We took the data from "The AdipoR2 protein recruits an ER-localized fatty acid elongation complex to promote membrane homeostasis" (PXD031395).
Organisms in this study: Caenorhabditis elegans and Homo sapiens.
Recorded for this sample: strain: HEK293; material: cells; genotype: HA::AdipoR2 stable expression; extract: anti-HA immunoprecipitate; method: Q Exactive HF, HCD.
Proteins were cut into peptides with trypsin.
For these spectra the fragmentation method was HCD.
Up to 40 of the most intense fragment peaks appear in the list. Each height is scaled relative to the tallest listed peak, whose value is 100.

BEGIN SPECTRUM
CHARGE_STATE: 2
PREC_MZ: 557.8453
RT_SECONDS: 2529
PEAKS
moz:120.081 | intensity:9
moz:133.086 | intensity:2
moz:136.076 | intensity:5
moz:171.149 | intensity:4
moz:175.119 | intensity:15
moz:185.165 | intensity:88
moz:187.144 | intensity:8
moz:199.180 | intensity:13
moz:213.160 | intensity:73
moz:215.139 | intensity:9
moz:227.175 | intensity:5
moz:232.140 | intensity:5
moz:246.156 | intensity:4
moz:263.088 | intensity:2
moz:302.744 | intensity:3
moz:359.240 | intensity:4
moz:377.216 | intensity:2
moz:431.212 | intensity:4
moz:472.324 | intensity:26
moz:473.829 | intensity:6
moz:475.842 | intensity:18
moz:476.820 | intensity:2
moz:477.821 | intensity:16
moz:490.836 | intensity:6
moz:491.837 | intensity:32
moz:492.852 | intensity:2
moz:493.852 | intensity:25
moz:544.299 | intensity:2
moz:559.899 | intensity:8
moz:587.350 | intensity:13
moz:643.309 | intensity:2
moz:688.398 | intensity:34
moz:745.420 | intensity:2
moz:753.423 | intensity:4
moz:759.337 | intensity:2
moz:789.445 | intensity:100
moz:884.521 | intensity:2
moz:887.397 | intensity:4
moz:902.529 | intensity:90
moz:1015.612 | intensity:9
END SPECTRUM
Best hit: VLITTDLLAR, leaning or VLITTDILAR, doubtful
Neutral mass: 1113.676 Da
Matched peaks (first sequence): y1 175.119 | y2 246.156 | y3 359.240 | y4 472.324 | y5 587.350 | y6 688.398 | y7 789.445 | y8 902.529 | y9 1015.612 | b2 213.160 | y8-H2O 884.521 | a2 185.165 | internal-IT-CO 187.144 | internal-LI-CO 199.180 | internal-IT 215.139 | internal-LI 227.175 | internal-ITTD 431.212